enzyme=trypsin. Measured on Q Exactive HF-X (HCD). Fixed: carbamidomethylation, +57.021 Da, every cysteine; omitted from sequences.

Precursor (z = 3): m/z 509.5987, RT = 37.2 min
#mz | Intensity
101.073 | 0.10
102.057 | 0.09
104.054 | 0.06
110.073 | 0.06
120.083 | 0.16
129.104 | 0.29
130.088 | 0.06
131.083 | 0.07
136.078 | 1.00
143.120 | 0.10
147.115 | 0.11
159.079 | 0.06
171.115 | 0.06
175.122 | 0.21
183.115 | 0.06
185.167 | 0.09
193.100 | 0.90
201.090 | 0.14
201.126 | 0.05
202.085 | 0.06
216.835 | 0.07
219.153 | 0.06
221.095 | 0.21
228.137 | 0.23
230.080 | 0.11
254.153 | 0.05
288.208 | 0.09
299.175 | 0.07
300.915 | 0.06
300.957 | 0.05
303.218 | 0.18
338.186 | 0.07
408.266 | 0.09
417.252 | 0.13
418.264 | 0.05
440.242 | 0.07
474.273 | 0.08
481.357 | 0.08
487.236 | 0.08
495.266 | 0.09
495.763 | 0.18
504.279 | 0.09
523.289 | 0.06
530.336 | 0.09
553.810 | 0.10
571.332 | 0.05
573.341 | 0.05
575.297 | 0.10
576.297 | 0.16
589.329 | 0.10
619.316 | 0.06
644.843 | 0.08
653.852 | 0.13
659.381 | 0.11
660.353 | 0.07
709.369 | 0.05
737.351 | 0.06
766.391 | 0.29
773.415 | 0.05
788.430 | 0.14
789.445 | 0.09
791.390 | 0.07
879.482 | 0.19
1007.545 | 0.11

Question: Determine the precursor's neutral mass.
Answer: Taking the proton mass 1.00728 off the m/z and then multiplying by 3 gives 1525.774 Da.

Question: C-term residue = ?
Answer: That is arginine (R).

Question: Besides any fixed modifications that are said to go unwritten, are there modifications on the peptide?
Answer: No reportable modification.

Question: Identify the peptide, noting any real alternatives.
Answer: GYEAVQLGYQDKR 99%

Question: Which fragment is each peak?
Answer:
ion	m/z
imm Q	101.073
imm E	102.057
imm Y	136.078
internal AV-CO	143.120
internal AV	171.115
y1	175.122
a2	193.100
internal EA	201.090
b2	221.095
internal VQ	228.137
internal AVQ	299.175
y2	303.218
y7++	440.242
y8-H2O++	495.266
y8-NH3++	495.763
y8++	504.279
y9++	553.810
y10++	589.329
y11-H2O++	644.843
y11++	653.852
y5	709.369
y6	766.391
y7	879.482
y8	1007.545

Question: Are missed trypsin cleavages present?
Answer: Missed sites: 1, after K12.